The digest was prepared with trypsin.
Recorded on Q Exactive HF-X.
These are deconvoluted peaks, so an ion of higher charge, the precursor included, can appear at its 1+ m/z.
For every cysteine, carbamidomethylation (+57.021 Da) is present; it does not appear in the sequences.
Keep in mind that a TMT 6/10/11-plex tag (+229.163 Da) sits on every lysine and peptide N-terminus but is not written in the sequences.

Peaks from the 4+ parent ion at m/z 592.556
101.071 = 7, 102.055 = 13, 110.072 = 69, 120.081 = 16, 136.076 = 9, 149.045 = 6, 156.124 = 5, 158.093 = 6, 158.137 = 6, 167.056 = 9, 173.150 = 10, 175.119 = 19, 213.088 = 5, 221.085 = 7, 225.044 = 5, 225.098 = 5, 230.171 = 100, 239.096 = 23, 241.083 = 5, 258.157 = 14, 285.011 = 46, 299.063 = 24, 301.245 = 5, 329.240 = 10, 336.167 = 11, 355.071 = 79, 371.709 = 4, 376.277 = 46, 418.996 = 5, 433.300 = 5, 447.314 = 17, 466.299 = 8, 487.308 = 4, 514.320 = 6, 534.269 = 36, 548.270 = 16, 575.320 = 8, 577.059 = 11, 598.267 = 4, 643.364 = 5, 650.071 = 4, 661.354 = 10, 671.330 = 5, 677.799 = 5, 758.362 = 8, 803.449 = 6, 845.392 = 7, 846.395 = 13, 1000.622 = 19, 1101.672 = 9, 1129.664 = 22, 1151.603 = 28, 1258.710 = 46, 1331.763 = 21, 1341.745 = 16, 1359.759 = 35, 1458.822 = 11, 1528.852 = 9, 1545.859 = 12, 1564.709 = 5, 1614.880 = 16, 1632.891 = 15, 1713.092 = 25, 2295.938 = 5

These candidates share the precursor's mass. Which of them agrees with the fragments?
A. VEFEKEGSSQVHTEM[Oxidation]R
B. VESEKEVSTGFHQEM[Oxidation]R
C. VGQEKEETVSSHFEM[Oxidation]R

C, sequence VGQEKEETVSSHFEM[Oxidation]R. Ion types: b and y; matched: 2 for A, 2 for B and 12 for C.

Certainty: 99%
Labelled peaks: 101.071 [imm Q], 102.055 [imm E], 110.072 [imm H], 120.081 [imm F], 158.093 [y1-NH3+], 175.119 [y1+], 230.171 [cleaved tag], 258.157 [y2-CH4SO+], 301.245 [a1+], 329.240 [b1+], 514.320 [b3+], 534.269 [y4-CH4SO+], 598.267 [y4+], 643.364 [b4+], 671.330 [y5-CH4SO+], 758.362 [y6-CH4SO+], 845.392 [y7-CH4SO+], 1000.622 [b5+], 1101.672 [a6+], 1129.664 [b6+], 1258.710 [b7+], 1331.763 [a8+], 1341.745 [b8-H2O+], 1359.759 [b8+], 1458.822 [b9+], 1545.859 [b10+], 1614.880 [b11-H2O+], 1632.891 [b11+]